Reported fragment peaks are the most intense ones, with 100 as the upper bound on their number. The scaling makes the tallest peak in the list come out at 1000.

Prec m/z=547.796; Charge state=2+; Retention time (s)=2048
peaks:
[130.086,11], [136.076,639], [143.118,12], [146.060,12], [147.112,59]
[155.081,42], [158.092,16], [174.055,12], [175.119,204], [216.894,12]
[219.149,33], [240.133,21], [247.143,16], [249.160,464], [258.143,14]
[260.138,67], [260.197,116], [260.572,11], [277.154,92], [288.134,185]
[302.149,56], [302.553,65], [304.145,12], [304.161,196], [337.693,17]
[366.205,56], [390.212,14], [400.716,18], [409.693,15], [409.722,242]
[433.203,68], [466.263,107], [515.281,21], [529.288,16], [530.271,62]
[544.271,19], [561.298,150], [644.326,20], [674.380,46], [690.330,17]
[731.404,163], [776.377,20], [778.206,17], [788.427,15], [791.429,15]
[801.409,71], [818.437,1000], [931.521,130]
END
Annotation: 175.119 is y1 +R | 304.161 is y2 +E | 433.203 is y3 +E | 561.298 is y4 +K | 674.380 is y5 +L | 337.693 is y5^2+ | 731.404 is y6 +G | 366.205 is y6^2+ | 818.437 is y7 +S | 409.722 is y7^2+ | 931.521 is y8 +L | 466.263 is y8^2+ | 277.154 is b2 +YL | 791.429 is b7 | 158.092 is y1-17 | 544.271 is y4-17 | 801.409 is y7-17 | 400.716 is y7-18^2+ | 249.160 is a2 | 240.133 is int KE-18 | 258.143 is int KE | 136.076 is Imm-Y
Proposed sequence: YLSGLKEER
Chance of being right: 99%
Not ruled out: -
Theoretical neutral mass: 1093.5768 Da; Intensity explained: 80%; Bonds covered: 8 of 8; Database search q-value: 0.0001; Observed mass: 1093.577 Da; Stretches of unproven order: none

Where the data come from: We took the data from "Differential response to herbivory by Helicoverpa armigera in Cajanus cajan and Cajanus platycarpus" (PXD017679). Organism: Cajanus cajan. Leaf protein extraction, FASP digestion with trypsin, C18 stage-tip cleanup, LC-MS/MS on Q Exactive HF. Recorded for this sample: material: leaf. Protease for the digest: trypsin. What were the spectra measured on? Q Exactive HF.